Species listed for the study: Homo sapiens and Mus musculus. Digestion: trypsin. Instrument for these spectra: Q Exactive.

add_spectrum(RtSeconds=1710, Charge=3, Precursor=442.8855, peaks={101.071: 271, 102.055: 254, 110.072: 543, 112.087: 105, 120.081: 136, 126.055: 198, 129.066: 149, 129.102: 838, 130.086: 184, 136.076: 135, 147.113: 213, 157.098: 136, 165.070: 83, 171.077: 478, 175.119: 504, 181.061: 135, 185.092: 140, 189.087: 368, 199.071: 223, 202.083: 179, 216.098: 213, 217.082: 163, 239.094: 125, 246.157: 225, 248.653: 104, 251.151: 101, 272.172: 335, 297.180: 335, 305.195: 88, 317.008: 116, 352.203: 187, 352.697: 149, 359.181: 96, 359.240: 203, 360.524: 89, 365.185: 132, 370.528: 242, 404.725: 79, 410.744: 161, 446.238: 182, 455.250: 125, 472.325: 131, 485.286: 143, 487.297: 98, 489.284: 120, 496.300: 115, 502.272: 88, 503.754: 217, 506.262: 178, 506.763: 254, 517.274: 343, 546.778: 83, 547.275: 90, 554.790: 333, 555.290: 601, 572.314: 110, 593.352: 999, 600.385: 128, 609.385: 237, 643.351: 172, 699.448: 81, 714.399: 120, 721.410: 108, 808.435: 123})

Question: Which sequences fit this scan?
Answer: ESSNTSQPHLAR, 99%

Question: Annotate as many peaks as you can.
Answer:
y1: 175.119
y2: 246.157
y3: 359.240
y4: 496.300
y4^2: 248.653
y5: 593.352
y5^2: 297.180
y6: 721.410
y7: 808.435
y7^2: 404.725
y8^2: 455.250
b2: 217.082
y6-17^2: 352.697
y9-17^2: 503.754
y10-18^2: 546.778
y10-17^2: 547.275
b2-18: 199.071
a1: 102.055
a2: 189.087
Imm-Q: 101.071
Imm-H: 110.072
Imm-R-17: 112.087

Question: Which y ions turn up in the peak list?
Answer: y1, y2, y3, y4, y5, y6, y7 and y8.